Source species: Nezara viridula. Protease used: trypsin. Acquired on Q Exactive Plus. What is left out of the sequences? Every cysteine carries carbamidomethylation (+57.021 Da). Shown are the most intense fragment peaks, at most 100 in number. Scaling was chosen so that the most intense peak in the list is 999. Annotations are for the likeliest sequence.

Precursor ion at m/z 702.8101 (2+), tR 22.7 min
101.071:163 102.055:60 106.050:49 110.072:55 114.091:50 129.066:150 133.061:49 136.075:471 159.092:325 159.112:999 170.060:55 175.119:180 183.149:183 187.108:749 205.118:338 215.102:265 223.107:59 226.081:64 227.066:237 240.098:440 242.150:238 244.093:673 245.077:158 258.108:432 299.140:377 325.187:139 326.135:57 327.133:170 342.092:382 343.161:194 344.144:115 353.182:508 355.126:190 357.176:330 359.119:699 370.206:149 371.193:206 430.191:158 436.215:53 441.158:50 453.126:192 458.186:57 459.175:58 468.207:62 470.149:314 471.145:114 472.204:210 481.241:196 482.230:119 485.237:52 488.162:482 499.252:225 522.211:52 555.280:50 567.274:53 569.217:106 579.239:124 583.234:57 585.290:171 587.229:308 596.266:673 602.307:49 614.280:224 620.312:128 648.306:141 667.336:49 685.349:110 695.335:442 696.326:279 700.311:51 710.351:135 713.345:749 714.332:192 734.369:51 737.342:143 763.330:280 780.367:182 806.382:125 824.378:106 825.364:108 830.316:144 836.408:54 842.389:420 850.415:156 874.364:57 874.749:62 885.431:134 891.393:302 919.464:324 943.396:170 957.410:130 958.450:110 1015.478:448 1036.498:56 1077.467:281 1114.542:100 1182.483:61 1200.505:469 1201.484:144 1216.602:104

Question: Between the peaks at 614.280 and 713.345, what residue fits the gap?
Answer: A residue mass of 99.068, that of valine (V), matches the observed gap of 99.065.

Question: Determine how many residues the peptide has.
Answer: It contains 12 residues.

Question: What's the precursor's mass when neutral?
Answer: The value is 1403.606 Da, the product of (m/z − 1.00728) and 2.

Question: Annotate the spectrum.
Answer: y1+ +S (106.050); y2+ +V (205.118); b2+ +EQ (258.108); b3+ +L (371.193); b4+ +Q (499.252); b5+ +D (614.280); b6+ +V (713.345); b7+ +E (842.389); b8+ +D (957.410); b10+ +QD (1200.505); y2-H2O+ (187.108); y4-H2O+ (430.191); b2-H2O+ (240.098); b3-H2O+ (353.182); b4-H2O+ (481.241); b4-NH3+ (482.230); b5-H2O+ (596.266); b6-H2O+ (695.335); b6-NH3+ (696.326); b7-H2O+ (824.378); b7-NH3+ (825.364); b10-H2O+ (1182.483); a1+ (102.055); a6+ (685.349); internal-DVE-H2O (326.135); internal-QDV (343.161); internal-DVE (344.144); internal-LQD (357.176); internal-DQD (359.119); internal-QLQ (370.206); internal-DQDV (458.186); internal-DVED (459.175); internal-QDVE (472.204); internal-QLQD (485.237); internal-EDQD (488.162); immonium Q (101.071)

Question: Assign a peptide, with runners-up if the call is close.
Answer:
* EQLQDVEDQDVS: secure

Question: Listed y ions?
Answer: y1 and y2.

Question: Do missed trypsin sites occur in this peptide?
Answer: No.

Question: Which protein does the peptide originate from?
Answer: 14-3-3 domain-containing protein (NEZAVI_LOCUS4460, A0A9P0ECD7), residues 442 to 453.